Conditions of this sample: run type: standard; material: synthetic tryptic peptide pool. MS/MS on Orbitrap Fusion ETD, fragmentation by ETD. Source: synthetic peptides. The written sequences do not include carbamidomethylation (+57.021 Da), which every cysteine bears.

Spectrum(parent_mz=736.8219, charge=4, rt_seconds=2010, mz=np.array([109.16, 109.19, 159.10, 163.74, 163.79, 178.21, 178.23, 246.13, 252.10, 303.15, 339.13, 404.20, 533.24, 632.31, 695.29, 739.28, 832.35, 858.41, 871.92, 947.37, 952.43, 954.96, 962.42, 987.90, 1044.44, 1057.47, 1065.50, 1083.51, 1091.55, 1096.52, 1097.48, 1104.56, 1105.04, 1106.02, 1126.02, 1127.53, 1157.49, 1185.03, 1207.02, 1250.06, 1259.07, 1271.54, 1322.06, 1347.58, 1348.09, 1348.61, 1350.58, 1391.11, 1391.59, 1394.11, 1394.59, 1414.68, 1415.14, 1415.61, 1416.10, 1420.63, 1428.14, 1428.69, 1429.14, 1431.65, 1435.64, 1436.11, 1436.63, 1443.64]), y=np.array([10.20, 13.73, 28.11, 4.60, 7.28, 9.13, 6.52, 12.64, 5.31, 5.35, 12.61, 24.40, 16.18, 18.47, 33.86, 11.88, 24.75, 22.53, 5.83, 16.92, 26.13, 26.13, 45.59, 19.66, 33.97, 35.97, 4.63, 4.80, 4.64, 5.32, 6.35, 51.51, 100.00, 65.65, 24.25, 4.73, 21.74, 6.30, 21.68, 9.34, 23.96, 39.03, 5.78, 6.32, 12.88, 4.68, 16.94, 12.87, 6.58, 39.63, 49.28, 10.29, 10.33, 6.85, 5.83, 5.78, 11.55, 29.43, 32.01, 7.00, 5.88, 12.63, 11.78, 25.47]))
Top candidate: M[Oxidation]SSCPVHDCPSWDPERLEPVETGSR - near certain, 99%
Mods: oxidation on M1
Theoretical neutral mass: 2943.2586 Da
Mass error: -0.0 ppm
Backbone bonds with an ion: 15 of 24
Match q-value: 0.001
Precursor neutral mass: 2943.258 Da
Residues the ladder does not order: C4-V6, C9-W12, D13-R16, E18-P19
Ions assigned:
m/z 159.10: z1
m/z 246.13: z2
m/z 252.10: c2
m/z 303.15: z3
m/z 339.13: c3
m/z 404.20: z4
m/z 533.24: z5
m/z 632.31: z6
m/z 695.29: c6
m/z 739.28: c12(2+)
m/z 832.35: c7
m/z 858.41: z8
m/z 947.37: c8
m/z 987.90: c16(2+)
m/z 1044.44: c17(2+)
m/z 1057.47: z18(2+)
m/z 1126.02: z19(2+)
m/z 1157.49: c19(2+)
m/z 1207.02: c20(2+)
m/z 1271.54: c21(2+)
m/z 1322.06: c22(2+)
m/z 1347.58: z23(2+)
m/z 1348.09: z23(2+) M+1
m/z 1350.58: c23(2+)
m/z 1391.11: z24(2+)
m/z 1394.11: c24(2+)